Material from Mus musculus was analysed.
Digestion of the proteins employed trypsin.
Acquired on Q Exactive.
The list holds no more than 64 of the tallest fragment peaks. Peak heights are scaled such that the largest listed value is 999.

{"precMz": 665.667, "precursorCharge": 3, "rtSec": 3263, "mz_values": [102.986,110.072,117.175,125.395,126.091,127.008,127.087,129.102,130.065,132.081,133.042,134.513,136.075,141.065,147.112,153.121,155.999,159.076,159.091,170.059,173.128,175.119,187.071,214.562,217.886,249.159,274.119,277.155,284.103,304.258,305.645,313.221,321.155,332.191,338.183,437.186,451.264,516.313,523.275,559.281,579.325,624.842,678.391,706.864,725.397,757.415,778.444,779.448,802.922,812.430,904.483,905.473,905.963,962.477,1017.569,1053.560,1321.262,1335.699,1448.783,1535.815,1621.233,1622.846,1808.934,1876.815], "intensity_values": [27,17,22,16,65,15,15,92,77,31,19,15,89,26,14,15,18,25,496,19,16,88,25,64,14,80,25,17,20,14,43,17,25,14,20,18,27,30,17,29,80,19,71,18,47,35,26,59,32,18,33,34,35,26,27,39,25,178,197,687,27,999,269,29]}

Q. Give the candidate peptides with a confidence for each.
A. ADWSSLSRDEK(ac)VQLYR [high]

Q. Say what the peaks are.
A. immonium K(ac)-17 = 126.091 | immonium Y = 136.075 | a2 = 159.076 | immonium W = 159.091 | y1 = 175.119 | b2 = 187.071 | WS internal = 274.119 | y2-17 = 321.155 | y2 = 338.183 | y3 = 451.264 | y4 = 579.325 | y9^2 = 624.842 | y5 = 678.391 | y13-18^2 = 802.922 | y15^2 = 962.477 | y10 = 1335.699 | y11 = 1448.783 | y12 = 1535.815 | y13 = 1622.846 | y14 = 1808.934
Probably co-isolated: LYC(cam)IYVAIGQK [z=2] - y1 = 147.112 | b2 = 277.155 | y3 = 332.191 | b3 = 437.186 | y5 = 516.313 | y7 = 778.444